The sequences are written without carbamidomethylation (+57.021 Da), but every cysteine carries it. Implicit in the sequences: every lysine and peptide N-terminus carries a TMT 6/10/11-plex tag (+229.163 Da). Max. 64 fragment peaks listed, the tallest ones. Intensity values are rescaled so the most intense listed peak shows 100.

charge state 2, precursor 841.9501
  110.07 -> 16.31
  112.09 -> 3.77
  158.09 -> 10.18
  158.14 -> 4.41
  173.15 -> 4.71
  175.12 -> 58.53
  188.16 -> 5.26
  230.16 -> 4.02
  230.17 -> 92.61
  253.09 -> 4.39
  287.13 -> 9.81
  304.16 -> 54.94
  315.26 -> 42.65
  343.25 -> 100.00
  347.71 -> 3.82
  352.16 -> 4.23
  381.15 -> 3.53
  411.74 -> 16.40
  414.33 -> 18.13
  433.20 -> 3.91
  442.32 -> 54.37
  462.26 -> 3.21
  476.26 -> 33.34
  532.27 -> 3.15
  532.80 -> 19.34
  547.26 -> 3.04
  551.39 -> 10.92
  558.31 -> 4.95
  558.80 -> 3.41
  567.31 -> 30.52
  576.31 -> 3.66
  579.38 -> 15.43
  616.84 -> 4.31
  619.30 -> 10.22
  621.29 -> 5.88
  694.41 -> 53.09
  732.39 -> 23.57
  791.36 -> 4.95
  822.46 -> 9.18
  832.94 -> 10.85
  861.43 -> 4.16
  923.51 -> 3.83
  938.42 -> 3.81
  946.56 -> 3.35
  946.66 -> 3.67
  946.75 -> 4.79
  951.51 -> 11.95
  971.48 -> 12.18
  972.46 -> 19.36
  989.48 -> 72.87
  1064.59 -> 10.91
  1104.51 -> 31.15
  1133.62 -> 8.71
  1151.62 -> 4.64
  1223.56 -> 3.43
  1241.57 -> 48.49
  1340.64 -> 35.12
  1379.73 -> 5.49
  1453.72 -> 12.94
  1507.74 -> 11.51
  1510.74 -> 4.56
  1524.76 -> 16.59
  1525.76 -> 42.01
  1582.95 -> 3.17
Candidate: LVHDQELSVEER
Confidence in the match: 0.99
Calculated mass: 1681.8838 Da; Matched intensity: 86%; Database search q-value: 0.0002; Protein match: 14-3-3-like protein (P52908); Protein positions: 34-45; Species: Chlamydomonas reinhardtii
Annotated peaks: 175.12 y1, 304.16 y2, 433.20 y3, 532.27 y4, 619.30 y5, 732.39 y6, 861.43 y7, 989.48 y8, 1104.51 y9, 1241.57 y10, 621.29 y10++, 1340.64 y11, 343.25 b1, 442.32 b2, 579.38 b3, 694.41 b4, 822.46 b5, 951.51 b6, 476.26 b6++, 1064.59 b7, 532.80 b7++, 1151.62 b8, 576.31 b8++, 1379.73 b10, 158.09 y1-NH3, 287.13 y2-NH3, 971.48 y8-H2O, 972.46 y8-NH3, 1223.56 y10-H2O, 1133.62 b8-H2O, 567.31 b8-H2O++, 616.84 b9-H2O++, 315.26 a1, 414.33 a2, 551.39 a3, 923.51 a6, 832.94 p-H2O++, 253.09 internal HD, 352.16 internal VHD, 381.15 internal HDQ, 110.07 Imm-H, 112.09 Imm-R-NH3, 230.17 whole tag

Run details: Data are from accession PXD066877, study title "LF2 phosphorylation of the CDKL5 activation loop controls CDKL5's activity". The sample was taken from Chlamydomonas reinhardtii. Experimental condition: method: TMT 6-plex, Q Exactive Plus. The peptides come from proteins digested with trypsin. The fragmentation method was HCD.